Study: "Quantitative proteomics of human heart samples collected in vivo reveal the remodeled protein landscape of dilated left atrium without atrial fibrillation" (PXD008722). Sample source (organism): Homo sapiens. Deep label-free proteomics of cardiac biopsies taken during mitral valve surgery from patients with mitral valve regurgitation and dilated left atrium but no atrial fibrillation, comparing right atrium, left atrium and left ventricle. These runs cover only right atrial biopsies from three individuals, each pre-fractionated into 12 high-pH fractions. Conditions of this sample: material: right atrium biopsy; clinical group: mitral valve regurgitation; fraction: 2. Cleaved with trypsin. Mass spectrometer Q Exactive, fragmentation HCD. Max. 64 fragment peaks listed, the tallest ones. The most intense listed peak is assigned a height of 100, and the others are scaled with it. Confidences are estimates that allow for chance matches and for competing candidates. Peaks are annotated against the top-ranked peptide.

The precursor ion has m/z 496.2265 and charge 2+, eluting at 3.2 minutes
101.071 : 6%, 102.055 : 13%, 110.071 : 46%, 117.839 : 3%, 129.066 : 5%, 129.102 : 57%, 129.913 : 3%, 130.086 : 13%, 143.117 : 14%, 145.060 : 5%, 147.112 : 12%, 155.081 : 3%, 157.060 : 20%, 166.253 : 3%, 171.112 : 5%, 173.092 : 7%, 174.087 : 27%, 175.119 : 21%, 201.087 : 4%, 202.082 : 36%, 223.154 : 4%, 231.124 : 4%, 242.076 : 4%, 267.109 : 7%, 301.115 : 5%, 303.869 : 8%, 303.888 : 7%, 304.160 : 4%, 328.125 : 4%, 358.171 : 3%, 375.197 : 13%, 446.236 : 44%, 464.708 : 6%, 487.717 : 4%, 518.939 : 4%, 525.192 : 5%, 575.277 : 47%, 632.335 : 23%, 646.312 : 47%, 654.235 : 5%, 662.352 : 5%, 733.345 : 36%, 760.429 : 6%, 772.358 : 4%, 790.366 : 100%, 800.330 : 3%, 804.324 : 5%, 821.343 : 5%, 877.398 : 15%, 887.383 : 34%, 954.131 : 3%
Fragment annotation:
* 102.06 = imm. E
* 145.06 = int. SG
* 173.09 = int. AE-CO
* 174.09 = a2
* 175.12 = y1
* 201.09 = int. AE
* 202.08 = b2
* 242.08 = b3-NH3
* 304.16 = y2
* 328.13 = b4-H2O
* 358.17 = y3-NH3
* 375.20 = y3
* 446.24 = y4
* 575.28 = y5
* 646.31 = y6
* 733.35 = y7
* 772.36 = y8-H2O
* 790.37 = y8
* 877.40 = y9
Putative peptide: NSGSAEAAER (high, 99%)
Modified residues: none
Calculated monoisotopic mass: 990.4367 Da
Share of listed intensity explained: 57%
Backbone bonds with an ion: 9 of 9
From protein: DnaJ homolog subfamily C member 30, mitochondrial (DNAJC30, Q96LL9)
Location: 81-90
Organism: Homo sapiens
Precursor neutral mass: 990.438 Da
Order taken from the database: none